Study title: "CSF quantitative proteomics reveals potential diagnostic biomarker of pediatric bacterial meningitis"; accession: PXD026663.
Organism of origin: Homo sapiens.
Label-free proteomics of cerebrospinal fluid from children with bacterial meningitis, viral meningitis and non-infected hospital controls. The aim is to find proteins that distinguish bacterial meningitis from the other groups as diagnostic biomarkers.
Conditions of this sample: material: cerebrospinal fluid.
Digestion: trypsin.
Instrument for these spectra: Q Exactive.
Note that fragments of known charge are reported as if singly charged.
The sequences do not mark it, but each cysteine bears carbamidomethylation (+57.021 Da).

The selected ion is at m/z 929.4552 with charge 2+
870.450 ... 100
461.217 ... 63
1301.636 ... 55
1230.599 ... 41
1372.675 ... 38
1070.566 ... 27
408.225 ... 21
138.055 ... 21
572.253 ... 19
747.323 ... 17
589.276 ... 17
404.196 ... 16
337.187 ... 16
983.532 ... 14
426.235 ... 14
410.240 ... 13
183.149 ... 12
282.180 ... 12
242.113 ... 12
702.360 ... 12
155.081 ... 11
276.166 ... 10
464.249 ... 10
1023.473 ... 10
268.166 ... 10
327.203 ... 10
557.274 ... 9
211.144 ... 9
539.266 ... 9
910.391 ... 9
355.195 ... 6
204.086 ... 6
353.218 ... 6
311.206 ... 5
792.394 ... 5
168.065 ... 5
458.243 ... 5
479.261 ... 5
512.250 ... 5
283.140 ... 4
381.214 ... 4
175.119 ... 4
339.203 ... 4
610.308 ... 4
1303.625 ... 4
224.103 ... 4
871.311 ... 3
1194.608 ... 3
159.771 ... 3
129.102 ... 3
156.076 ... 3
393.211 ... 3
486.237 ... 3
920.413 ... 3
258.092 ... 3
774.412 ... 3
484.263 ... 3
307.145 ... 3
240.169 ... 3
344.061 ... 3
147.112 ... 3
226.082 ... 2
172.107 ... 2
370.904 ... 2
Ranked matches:
1) MSGPLAACSLPALQGPCK [99%]
Modifications: only the fixed ones
Monoisotopic mass: 1856.8947 Da
Mass error: +0.6 ppm
Share of listed intensity explained: 72%
Cleavages seen: 12 of 17
Source protein: WAP, Kazal, immunoglobulin, Kunitz and NTR domain-containing protein 2 (WFIKKN2, Q8TEU8)
Residues: 379-396
Taxon: Homo sapiens
Precursor neutral mass: 1856.896 Da
Stretches of unproven order: M1-L5, P11-A12
Marked peaks: {"y(8)": 870.450, "y(4)": 461.217, "y(12)": 1301.636, "y(11)": 1230.599, "y(13)": 1372.675, "y(10)": 1070.566, "y(5)-NH3": 572.253, "y(5)": 589.276, "y(3)": 404.196, "y(9)": 983.532, "internal-PALQ": 410.240, "internal-PL-CO": 183.149, "internal-PLA": 282.180, "internal-SGP": 242.113, "y(6)": 702.360, "internal-GP": 155.081, "internal-GPL": 268.166, "b(6)": 557.274, "internal-PL": 211.144, "b(6)-H2O": 539.266, "internal-SGPL": 355.195, "internal-PLAA": 353.218, "a(5)": 458.243, "internal-QGP": 283.140, "internal-GPLA": 339.203, "b(7)-H2O": 610.308, "internal-SGP-H2O": 224.103, "y(1)-H2O": 129.102, "b(5)": 486.237, "b(3)-H2O": 258.092, "y(2)": 307.145, "y(1)": 147.112}